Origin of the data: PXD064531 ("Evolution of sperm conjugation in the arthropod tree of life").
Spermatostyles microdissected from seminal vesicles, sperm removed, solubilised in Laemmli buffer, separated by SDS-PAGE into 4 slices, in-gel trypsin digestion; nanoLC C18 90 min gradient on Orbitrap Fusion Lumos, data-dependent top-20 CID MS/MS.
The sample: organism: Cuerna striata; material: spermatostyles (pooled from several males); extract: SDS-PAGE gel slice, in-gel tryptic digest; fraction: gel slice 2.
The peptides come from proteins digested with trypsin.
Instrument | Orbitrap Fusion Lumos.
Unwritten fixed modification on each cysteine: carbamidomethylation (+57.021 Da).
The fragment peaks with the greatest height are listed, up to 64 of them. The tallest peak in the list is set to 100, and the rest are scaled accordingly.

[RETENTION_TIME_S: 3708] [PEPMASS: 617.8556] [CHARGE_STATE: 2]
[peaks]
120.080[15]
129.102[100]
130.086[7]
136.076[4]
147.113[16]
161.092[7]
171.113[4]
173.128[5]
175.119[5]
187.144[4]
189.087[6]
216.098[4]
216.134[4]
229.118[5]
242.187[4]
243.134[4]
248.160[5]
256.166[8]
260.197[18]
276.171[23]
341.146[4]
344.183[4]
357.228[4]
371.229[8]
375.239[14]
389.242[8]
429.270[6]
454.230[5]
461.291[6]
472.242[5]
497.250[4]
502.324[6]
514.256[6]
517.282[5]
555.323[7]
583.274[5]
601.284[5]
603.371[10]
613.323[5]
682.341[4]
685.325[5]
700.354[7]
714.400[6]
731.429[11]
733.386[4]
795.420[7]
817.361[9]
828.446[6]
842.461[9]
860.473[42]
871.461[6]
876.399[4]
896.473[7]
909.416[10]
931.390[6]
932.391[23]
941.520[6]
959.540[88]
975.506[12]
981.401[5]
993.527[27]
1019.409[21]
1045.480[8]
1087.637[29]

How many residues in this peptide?
The peptide has 10 residues.

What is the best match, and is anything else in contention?
FKVEQTLELK
Est. probability: 99%

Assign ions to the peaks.
ion	m/z
y1	147.113
y2	260.197
y3	389.242
y4	502.324
y5	603.371
y6	731.429
y7	860.473
y8	959.540
y9	1087.637
b2	276.171
b3	375.239
b6	733.386
b8	975.506
y1-H2O	129.102
y1-NH3	130.086
y2-H2O	242.187
y3-H2O	371.229
y6-NH3	714.400
y7-H2O	842.461
b3-H2O	357.228
int VE	229.118
int LE	243.134
int TLE	344.183
int EQTL	472.242
immonium F	120.080

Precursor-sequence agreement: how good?
That is an error of -0.2 ppm, since the calculated m/z is 617.8557.

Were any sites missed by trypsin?
Yes, 1: after K2.

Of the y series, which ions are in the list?
y1, y2, y3, y4, y5, y6, y7, y8 and y9.